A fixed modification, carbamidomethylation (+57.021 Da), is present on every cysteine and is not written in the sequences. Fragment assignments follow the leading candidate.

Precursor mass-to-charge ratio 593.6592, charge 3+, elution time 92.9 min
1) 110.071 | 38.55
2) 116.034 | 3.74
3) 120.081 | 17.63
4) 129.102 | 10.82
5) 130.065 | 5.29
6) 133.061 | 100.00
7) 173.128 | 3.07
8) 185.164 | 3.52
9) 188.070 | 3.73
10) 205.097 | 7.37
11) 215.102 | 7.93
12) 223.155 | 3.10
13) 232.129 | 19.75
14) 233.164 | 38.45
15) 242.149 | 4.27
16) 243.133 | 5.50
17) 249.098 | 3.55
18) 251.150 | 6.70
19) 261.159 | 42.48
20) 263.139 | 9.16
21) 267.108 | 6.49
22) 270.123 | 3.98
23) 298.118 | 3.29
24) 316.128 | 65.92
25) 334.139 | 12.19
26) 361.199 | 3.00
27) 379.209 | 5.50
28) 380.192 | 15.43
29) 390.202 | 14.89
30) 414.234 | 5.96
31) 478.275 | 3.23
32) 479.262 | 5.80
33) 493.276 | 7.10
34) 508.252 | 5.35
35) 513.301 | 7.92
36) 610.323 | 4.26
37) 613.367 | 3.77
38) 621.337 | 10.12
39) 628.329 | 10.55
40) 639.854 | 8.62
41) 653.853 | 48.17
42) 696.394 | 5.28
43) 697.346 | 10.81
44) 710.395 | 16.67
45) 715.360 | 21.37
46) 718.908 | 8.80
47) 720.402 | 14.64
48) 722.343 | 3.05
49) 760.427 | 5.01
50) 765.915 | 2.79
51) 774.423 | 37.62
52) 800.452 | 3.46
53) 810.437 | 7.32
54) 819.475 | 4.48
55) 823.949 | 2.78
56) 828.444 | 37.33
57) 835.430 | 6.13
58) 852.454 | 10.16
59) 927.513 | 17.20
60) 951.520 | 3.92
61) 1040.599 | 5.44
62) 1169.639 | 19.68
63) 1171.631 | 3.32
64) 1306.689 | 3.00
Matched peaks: y_1 +N 133.061, y_2 +V 232.129, y_5 +HIQ 610.323, y_7 +IE 852.454, y_8 +V 951.520, b_4 414.234, b_5 +V 513.301, b_6 +D 628.329, b_7 +S 715.360, b_8 +L 828.444, b_9 +V 927.513, b_10 +I 1040.599, b_11 +E 1169.639, b_12 +H 1306.689, b_12 2+ 653.853, b_13 2+ +I 710.395, b_14 2+ +Q 774.423, y_1-NH3 116.034, y_2-NH3 215.102, y_6-NH3 722.343, y_7-NH3 835.430, b_7-H2O 697.346, b_8-H2O 810.437, b_14-NH3 2+ 765.915, a_8 800.452, int HI-CO 223.155, int IQ 242.149, int IE 243.133, int EH-H2O 249.098, int HI 251.150, int EH 267.108, int HIQ 379.209, int IEH 380.192, int HIQV 478.275, int VIEH 479.262, int IEHI 493.276, int EHIQ 508.252, imm H 110.071
Putative peptide: KGLDVDSLVIEHIQVN (99%)
Mods: none | Formula: C78H131N21O26 | Bond coverage: 12 of 15 | Protein match: Large ribosomal subunit protein uL22 (RPL17, P18621) | Specificity: one end was not made by the enzyme | Order not shown by the fragments: K1-D4

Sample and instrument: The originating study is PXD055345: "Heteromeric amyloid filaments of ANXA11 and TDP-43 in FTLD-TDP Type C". Sample from Homo sapiens. Sarkosyl-insoluble filaments, HFIP disassembly, urea, reduction/alkylation, chymotrypsin digestion, STAGE-tip fractionation (5-60% MeCN), nanoLC C18, Q Exactive Plus, DDA top15. Sample details: material: prefrontal cortex, sarkosyl-insoluble filament extract; clinical group: FTLD-TDP type C; extract: sarkosyl-insoluble, chymotrypsin digest; fraction: 4. The digestion used chymotrypsin. Measured on Q Exactive Plus (HCD).